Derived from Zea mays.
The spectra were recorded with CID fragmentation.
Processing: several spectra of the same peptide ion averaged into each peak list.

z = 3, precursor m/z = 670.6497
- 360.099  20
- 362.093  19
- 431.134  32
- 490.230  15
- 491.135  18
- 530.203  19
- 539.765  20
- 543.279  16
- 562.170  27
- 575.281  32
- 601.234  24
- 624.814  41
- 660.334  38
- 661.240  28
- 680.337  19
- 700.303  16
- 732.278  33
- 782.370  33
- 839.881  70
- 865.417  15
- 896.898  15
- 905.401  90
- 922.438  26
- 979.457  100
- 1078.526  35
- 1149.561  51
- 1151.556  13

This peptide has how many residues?
It has 20 residues.

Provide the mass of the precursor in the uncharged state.
In daltons, 2008.927, from (m/z − 1.00728) × 3.

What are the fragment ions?
543.279 (y5); 680.337 (y6 +H); 865.417 (y8 +AN); 922.438 (y9 +G); 979.457 (y10 +G); 490.230 (y10^2+); 1078.526 (y11 +V); 539.765 (y11^2+); 1149.561 (y12 +A); 575.281 (y12^2+); 624.814 (y13^2+ +V); 660.334 (y14^2+ +A); 782.370 (y16^2+ +DE); 839.881 (y17^2+ +D); 905.401 (y18^2+ +M); 360.099 (DDE internal); 362.093 (MDD internal); 431.134 (DDEA internal); 491.135 (MDDE internal)

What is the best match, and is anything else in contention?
{"SLMDDEAVAVGGANHSHATK": "almost certain"}

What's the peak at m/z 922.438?
m/z 922.438 is assigned as y9, that is, the last 9 residues (GANHSHATK), charge 1+.